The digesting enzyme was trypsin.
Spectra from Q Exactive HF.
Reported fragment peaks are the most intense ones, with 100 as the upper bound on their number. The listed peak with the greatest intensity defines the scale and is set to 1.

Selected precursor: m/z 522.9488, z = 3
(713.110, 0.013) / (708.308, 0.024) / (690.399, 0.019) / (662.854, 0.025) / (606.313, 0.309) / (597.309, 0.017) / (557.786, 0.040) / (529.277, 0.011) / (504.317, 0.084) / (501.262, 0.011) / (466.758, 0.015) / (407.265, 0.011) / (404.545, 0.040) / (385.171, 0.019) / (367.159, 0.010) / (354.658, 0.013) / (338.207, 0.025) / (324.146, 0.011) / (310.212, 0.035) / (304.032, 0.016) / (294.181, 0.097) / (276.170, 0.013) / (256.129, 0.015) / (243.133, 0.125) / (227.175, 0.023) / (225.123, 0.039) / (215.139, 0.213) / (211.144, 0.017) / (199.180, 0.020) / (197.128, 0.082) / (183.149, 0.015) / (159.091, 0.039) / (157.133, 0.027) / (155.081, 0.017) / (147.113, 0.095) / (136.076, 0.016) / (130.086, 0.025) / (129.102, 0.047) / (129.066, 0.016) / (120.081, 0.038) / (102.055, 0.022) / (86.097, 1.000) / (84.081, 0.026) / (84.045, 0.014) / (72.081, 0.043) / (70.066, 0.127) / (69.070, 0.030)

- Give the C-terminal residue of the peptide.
  That is lysine (K).

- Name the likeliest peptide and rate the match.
  EIIPGTEHWPIFK
Probability: 99%

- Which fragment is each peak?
  147.113 (y1+), 294.181 (y2+), 407.265 (y3+), 504.317 (y4+), 690.399 (y5+), 529.277 (y8++), 557.786 (y9++), 606.313 (y10++), 404.545 (y10+++), 662.854 (y11++), 243.133 (b2+), 129.102 (y1-H2O+), 130.086 (y1-NH3+), 276.170 (y2-H2O+), 597.309 (y10-H2O++), 225.123 (b2-H2O+), 338.207 (b3-H2O+), 102.055 (a1+), 215.139 (a2+), 155.081 (internal PG), 183.149 (internal IP-CO), 199.180 (internal II-CO), 211.144 (internal IP), 227.175 (internal II), 256.129 (internal PGT), 324.146 (internal HW), 385.171 (internal PGTE), 708.308 (internal PGTEHW), 70.066 (imm. P), 84.045 (imm. E-H2O), 84.081 (imm. K-NH3), 86.097 (imm. L/I), 120.081 (imm. F), 159.091 (imm. W)